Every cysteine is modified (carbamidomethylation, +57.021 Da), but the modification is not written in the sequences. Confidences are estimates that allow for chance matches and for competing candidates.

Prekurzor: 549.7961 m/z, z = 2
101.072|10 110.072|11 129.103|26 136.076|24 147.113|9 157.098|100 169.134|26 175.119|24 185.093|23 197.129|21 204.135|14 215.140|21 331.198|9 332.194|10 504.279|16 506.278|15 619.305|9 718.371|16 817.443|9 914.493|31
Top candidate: SPPVVDTAQGK
Confidence in the match: 0.99
Mods: none
Elemental formula: C47H79N13O17
Calculated monoisotopic mass: 1097.5717 Da
Precursor mass error: +5.4 ppm
Explained intensity: 79%
Bond coverage: 9 of 10
Precursor neutral mass: 1097.578 Da
Termini: one end was not made by the enzyme
Residues whose order the peaks leave open: T7-A8
Peaks accounted for: 101.072 Imm-Q, 129.103 y1-H2O, 147.113 y1, 157.098 a2, 169.134 internal-PV-CO, 185.093 b2, 197.129 internal-PV, 204.135 y2, 332.194 y3, 504.279 y5, 506.278 y10++, 619.305 y6, 718.371 y7, 817.443 y8, 914.493 y9

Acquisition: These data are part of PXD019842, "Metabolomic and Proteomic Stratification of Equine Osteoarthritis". Material from Equus caballus was analysed. Protease for the digest: trypsin. The data come from Q Exactive.